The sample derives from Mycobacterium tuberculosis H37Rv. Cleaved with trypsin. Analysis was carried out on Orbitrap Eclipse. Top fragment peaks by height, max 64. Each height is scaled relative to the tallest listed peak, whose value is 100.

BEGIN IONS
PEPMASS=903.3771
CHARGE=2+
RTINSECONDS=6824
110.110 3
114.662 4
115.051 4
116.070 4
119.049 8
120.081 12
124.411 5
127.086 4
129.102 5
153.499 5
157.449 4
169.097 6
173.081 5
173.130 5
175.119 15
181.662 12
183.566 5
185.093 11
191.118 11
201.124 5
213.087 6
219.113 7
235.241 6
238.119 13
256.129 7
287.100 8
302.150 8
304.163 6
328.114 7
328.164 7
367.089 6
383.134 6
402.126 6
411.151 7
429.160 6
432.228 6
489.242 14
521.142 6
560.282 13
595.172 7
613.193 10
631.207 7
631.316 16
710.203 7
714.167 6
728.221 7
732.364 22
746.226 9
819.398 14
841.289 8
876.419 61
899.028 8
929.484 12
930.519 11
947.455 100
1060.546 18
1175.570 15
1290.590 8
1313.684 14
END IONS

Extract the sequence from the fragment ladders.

Since the precursor at m/z 903.3771 has charge 2+, its neutral mass is 1804.740 Da.

The y ions, taken from the C-terminus, build up from water plus a proton (19.018):
y1 175.119: +156.101 = R
y2 304.163: +129.044 = E
y3 432.228: +128.065 = Q
y4 489.242: +57.014 = G
y5 560.282: +71.040 = A
y6 631.316: +71.034 = A
y7 732.364: +101.048 = T
y8 819.398: +87.034 = S
y9 876.419: +57.021 = G
y10 947.455: +71.036 = A
y11 1060.546: +113.091 = L/I
y12 1175.570: +115.024 = D
y13 1290.590: +115.020 = D
Step from the final y ion to the whole peptide (MH+): 515.16 = an unassigned stretch

b series, read from the N-terminus, starting from a proton (1.007):
b? 115.051: +114.044 = possibly N, or G + G
b? 631.207: +516.156 = an unassigned stretch
b? 746.226: +115.019 = D

b 115.051 plus y 1290.590 differs from the neutral mass plus two protons by 401.11 = an unassigned stretch

Reading, N- to C-terminus: [gap 114.044][gap 401.11]DDLAGSTAAGQER (unresolved stretches are given as masses). Each L may be isoleucine.

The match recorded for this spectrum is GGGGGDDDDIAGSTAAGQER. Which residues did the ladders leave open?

114.044: GG, 114.043 by calculation
401.11: GGGDD, 401.118 by calculation
Total: 1804.746 Da calculated, 1804.740 Da from the precursor.

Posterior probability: 99%
Fragment annotation:
y1+	175.12
y2+	304.16
y3+	432.23
y4+	489.24
y5+	560.28
y6+	631.32
y7+	732.36
y8+	819.40
y9+	876.42
y10+	947.46
y11+	1060.55
y12+	1175.57
y13+	1290.59
b2+	115.05
b8+	631.21
b9+	746.23
b6-H2O+	383.13
b8-H2O+	613.19
b9-H2O+	728.22
b10-H2O+	841.29
int(GGGD)	287.10
int(AAGQ)	328.16